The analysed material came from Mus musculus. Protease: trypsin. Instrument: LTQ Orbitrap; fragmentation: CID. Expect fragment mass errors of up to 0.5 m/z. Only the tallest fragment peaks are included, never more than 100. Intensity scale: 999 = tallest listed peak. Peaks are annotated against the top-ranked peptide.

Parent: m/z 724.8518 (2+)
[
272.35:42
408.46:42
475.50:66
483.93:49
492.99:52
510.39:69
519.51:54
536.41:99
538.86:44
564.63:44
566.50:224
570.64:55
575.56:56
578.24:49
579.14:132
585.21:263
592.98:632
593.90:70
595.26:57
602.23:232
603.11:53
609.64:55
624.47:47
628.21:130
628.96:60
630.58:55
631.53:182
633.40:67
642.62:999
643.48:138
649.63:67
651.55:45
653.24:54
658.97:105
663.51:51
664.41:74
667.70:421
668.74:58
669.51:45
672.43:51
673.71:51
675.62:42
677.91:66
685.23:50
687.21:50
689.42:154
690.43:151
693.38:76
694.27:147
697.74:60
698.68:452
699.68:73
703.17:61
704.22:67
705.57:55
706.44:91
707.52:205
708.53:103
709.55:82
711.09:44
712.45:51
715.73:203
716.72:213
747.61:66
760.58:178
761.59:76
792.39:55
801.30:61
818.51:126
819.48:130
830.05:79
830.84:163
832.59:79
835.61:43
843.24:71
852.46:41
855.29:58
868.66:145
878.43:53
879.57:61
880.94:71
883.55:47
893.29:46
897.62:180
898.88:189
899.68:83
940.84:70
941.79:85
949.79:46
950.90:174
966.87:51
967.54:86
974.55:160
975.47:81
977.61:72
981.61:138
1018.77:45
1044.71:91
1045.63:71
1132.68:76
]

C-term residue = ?
F (phenylalanine).

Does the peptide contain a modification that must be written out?
No, nothing to report.

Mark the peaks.
y4 (475.50), b9(2+) (536.41), y9(2+) (566.50), b10(2+) or y10-H2O(2+) (592.98), y10(2+) (602.23), y5 (631.53), b11(2+) (642.62), y11(2+) (667.70), b6 (689.42), y6 (760.58), y6+i (761.59), b7 (818.51), y7-H2O (879.57), y7 (897.62), b8 (974.55), b8+i (975.47), y8 (1044.71), y8+i (1045.63)

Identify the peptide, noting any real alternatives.
DMASFHERPIVF
Assignment confidence: 99%
Other candidates: n/a